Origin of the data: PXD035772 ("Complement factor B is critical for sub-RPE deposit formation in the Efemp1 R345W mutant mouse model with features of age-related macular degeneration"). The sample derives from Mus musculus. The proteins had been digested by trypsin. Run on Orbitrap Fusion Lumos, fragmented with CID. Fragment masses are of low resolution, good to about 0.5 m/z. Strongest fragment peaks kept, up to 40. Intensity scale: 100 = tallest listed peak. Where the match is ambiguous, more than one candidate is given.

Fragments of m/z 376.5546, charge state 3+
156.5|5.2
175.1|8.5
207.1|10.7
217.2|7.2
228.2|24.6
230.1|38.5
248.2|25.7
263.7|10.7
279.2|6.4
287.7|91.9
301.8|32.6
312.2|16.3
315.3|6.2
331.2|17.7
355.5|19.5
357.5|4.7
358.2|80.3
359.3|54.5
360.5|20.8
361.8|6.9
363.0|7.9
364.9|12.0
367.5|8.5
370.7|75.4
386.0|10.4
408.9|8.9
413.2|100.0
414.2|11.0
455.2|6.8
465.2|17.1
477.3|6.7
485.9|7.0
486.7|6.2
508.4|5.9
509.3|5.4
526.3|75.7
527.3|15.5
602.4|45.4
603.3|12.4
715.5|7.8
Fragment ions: 175.1: y1 | 312.2: y2 | 156.5: y2(2+) | 413.2: y3 | 207.1: y3(2+) | 526.3: y4 | 263.7: y4(2+) | 386.0: y6(2+) | 455.2: b2 | 228.2: b2(2+) | 602.4: b3 | 301.8: b3(2+) | 715.5: b4 | 408.9: b5(2+) | 477.3: b6(2+) | 358.2: b1 or b4(2+) | 370.7: p-H2O(3+) | 414.2: y3 13C | 527.3: y4 13C | 603.3: b3 13C
Sequence: (tmt)-QPFLTHR (almost certain)
Modified residues: a TMT 6/10/11-plex tag on the N-terminus
Theoretical neutral mass: 1126.6450 Da
Error: -2.7 ppm
Explained intensity: 60%
Backbone bonds with an ion: 6 of 6